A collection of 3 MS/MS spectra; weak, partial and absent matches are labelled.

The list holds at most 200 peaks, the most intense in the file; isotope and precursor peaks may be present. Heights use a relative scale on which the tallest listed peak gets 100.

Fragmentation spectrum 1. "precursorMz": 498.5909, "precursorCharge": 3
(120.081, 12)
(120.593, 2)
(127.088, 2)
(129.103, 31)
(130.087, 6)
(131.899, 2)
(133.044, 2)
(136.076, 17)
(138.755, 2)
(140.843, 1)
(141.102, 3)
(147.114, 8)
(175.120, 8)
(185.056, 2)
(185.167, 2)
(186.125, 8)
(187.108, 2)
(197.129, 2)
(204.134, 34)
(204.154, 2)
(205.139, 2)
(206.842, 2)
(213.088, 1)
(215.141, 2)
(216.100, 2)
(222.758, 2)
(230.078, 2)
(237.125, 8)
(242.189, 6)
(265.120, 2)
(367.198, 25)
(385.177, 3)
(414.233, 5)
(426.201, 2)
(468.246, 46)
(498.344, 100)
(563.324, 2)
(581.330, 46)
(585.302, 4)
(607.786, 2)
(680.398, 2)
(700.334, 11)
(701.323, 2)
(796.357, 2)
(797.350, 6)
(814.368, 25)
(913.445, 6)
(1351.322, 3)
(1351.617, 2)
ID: KLGN(deam)GNDNVITYGK 95%
Assignments:
- 147.11: y1
- 204.13: y2
- 367.20: y3
- 468.25: y4
- 581.33: y5
- 680.40: y6
- 242.19: b2
- 414.23: b4
- 585.30: b6
- 700.33: b7
- 814.37: b8
- 913.45: b9
- 129.10: y1-H2O
- 130.09: y1-NH3
- 186.13: y2-H2O
- 187.11: y2-NH3
- 563.32: y5-H2O
- 141.10: b3-H2O^2+
- 796.36: b8-H2O
- 797.35: b8-NH3
- 197.13: int(IT-H2O)
- 215.14: int(IT)
- 230.08: int(ND)
- 237.13: int(TY-CO)
- 265.12: int(TY)
- 136.08: imm. Y
- 205.14: y2 13C

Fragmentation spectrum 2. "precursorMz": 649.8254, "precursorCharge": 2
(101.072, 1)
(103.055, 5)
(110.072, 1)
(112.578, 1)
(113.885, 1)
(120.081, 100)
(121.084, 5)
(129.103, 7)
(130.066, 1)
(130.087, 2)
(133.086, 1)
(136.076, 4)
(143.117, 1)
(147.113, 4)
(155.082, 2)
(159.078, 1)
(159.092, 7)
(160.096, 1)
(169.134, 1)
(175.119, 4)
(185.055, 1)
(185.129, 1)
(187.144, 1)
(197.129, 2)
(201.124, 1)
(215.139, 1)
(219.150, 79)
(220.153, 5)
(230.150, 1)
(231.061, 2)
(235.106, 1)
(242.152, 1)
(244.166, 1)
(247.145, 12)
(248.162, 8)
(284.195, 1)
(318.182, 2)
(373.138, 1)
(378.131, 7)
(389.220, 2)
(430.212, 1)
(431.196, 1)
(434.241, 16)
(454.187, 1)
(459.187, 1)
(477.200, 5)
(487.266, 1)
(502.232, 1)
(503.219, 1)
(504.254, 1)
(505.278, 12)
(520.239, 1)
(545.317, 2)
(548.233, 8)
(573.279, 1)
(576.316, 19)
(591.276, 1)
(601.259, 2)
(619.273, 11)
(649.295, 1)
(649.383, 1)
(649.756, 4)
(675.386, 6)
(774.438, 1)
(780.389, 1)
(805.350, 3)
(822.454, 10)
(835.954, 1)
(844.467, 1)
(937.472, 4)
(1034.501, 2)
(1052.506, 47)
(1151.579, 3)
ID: FVN(deam)DFVAAWTK 99%
Assignments:
- 147.11: y1
- 248.16: y2
- 434.24: y3
- 505.28: y4
- 576.32: y5
- 675.39: y6
- 822.45: y7
- 937.47: y8
- 1052.51: y9
- 1151.58: y10
- 247.15: b2
- 477.20: b4
- 129.10: y1-H2O
- 130.09: y1-NH3
- 230.15: y2-H2O
- 487.27: y4-H2O
- 1034.50: y9-H2O
- 459.19: b4-H2O
- 219.15: a2
- 231.06: int(N(deam)D)
- 242.15: int(VAA)
- 318.18: int(FVA)
- 378.13: int(N(deam)DF)
- 389.22: int(FVAA)
- 430.21: int(AAWT)
- 120.08: imm. F
- 159.09: imm. W
- 121.08: imm. F 13C
- 160.10: imm. W 13C
- 220.15: a2 13C

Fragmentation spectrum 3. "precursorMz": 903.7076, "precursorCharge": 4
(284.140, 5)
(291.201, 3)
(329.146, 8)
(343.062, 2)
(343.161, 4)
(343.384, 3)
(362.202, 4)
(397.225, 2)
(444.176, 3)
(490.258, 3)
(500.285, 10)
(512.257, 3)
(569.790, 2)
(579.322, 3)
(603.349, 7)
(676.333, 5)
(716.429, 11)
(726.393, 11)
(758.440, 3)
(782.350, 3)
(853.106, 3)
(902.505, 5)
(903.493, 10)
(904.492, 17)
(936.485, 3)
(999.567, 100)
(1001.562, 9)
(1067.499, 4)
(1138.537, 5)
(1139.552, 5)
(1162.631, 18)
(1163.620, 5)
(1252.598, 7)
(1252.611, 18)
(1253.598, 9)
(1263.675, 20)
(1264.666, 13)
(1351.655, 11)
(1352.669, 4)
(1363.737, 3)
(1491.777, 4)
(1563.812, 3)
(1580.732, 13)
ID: (cam)-LASLHFPEDANVNDILDQAEVTYPWLLQSGAK 25%; LASLH(cam)FPEDANVNDILDQAEVTYPWLLQSGAK 10%
Assignments, assuming the first:
- 362.20: y4
- 490.26: y5
- 603.35: y6
- 716.43: y7
- 999.57: y9
- 500.29: y9^2+
- 1162.63: y10
- 1263.68: y11
- 1491.78: y13
- 579.32: b5
- 726.39: b6
- 1067.50: b9
- 1138.54: b10
- 569.79: b10^2+
- 1252.60: b11
- 1351.66: b12
- 676.33: b12^2+
- 1580.73: b14
- 782.35: b14-NH3^2+
- 284.14: int(PW)
- 329.15: int(VND)
- 343.16: int(NDI)
- 397.23: int(PWL)
- 1253.60: b11 13C
- 1352.67: b12 13C

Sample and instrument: Species of origin: Verticillium dahliae JR2. The study characterises the four velvet proteins of the plant-pathogenic fungus Verticillium dahliae (Vel1, Vel2, Vel3, Vos1) in development, secondary metabolism and tomato infection. For the proteomics part, GFP-tagged velvet proteins were affinity-purified from vegetative mycelium with GFP-Trap beads and compared with free GFP and wild-type controls to find interaction partners. Enzymatic digestion was performed using trypsin. Recorded on Q Exactive HF. The software merged each recognised isotope cluster into one peak at charge 1.